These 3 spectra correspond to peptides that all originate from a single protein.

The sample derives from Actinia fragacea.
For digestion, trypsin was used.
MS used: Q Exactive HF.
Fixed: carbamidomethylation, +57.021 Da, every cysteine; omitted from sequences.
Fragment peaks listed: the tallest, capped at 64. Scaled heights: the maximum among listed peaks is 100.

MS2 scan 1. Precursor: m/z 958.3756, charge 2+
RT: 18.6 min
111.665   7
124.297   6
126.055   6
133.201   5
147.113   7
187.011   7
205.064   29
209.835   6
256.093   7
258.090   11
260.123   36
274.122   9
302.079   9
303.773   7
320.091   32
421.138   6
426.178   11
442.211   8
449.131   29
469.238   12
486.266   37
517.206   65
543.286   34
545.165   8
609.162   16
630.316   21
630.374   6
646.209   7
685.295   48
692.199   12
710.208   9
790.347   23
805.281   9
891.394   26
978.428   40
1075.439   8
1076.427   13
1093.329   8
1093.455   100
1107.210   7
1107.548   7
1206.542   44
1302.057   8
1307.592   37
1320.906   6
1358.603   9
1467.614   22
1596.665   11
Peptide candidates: {"M[+15.9949]GDECTIDSTCSGPNQK": "99%"}
Matched peaks: 147.113 (y1) | 486.266 (y4) | 543.286 (y5) | 630.316 (y6) | 790.347 (y7) | 891.394 (y8) | 978.428 (y9) | 1093.455 (y10) | 1206.542 (y11) | 1307.592 (y12) | 1467.614 (y13) | 1596.665 (y14) | 205.064 (b2) | 320.091 (b3) | 449.131 (b4) | 609.162 (b5) | 710.208 (b6) | 469.238 (y4-NH3) | 1075.439 (y10-H2O) | 1076.427 (y10-NH3) | 256.093 (b3-CH4SO) | 302.079 (b3-H2O) | 545.165 (b5-CH4SO) | 646.209 (b6-CH4SO) | 692.199 (b6-H2O) | 805.281 (b7-H2O) | 421.138 (a4)

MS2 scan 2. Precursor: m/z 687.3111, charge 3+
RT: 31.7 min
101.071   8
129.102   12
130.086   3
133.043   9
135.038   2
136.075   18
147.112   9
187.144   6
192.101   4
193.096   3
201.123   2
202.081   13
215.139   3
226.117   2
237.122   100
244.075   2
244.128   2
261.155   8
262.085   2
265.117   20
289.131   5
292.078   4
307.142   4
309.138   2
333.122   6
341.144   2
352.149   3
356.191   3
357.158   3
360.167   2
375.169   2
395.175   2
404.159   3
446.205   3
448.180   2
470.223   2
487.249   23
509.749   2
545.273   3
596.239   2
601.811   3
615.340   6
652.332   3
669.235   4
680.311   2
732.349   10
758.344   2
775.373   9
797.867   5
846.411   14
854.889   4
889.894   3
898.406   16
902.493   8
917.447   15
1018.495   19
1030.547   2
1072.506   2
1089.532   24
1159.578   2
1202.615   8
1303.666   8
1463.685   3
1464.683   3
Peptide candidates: {"TYGNMCTLTTAACKPENK": "99%"}
Matched peaks: 147.112 (y1) | 261.155 (y2) | 487.249 (y4) | 244.128 (y4++) | 615.340 (y5) | 775.373 (y6) | 846.411 (y7) | 917.447 (y8) | 1018.495 (y9) | 509.749 (y9++) | 898.406 (y16++) | 265.117 (b2) | 129.102 (y1-H2O) | 130.086 (y1-NH3) | 470.223 (y4-NH3) | 758.344 (y6-NH3) | 889.894 (y16-NH3++) | 237.122 (a2) | 187.144 (internal-TL-CO) | 215.139 (internal-TL) | 244.075 (internal-CT-H2O) | 262.085 (internal-CT) | 289.131 (internal-CK) | 292.078 (internal-MC) | 341.144 (internal-PEN) | 357.158 (internal-CTL-H2O) | 360.167 (internal-ACK) | 375.169 (internal-CTL) | 404.159 (internal-TAAC) | 133.043 (Imm-C(cam)) | 136.075 (Imm-Y)

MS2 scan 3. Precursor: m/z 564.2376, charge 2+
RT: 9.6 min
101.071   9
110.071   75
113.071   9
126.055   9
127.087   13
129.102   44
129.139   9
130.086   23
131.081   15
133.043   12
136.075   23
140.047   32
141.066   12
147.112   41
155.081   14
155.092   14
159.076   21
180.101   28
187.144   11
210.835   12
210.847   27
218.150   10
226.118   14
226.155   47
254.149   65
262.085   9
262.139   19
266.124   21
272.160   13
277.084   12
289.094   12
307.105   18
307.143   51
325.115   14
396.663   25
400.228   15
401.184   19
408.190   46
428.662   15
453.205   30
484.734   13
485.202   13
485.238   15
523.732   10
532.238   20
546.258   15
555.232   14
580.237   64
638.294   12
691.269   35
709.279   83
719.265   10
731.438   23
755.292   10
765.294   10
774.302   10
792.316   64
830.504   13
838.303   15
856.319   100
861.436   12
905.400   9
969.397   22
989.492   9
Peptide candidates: {"GTIM[+15.9949]EGDTCK": "99%"}
Matched peaks: 147.112 (y1) | 307.143 (y2) | 408.190 (y3) | 580.237 (y5) | 709.279 (y6) | 856.319 (y7) | 428.662 (y7++) | 969.397 (y8) | 485.202 (y8++) | 159.076 (b2) | 272.160 (b3) | 129.102 (y1-H2O) | 130.086 (y1-NH3) | 691.269 (y6-H2O) | 792.316 (y7-CH4SO) | 838.303 (y7-H2O) | 396.663 (y7-CH4SO++) | 905.400 (y8-CH4SO) | 453.205 (y8-CH4SO++) | 141.066 (b2-H2O) | 254.149 (b3-H2O) | 401.184 (b4-H2O) | 131.081 (a2) | 532.238 (parent-CH4SO++) | 555.232 (parent-H2O++) | 262.085 (internal-TC) | 277.084 (internal-M[+15.9949]E) | 133.043 (Imm-C(cam))

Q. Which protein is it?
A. Neurogenic locus notch homolog protein 1-like isoform X1 (LOC116305499, A0A6P8IW82, Actinia tenebrosa).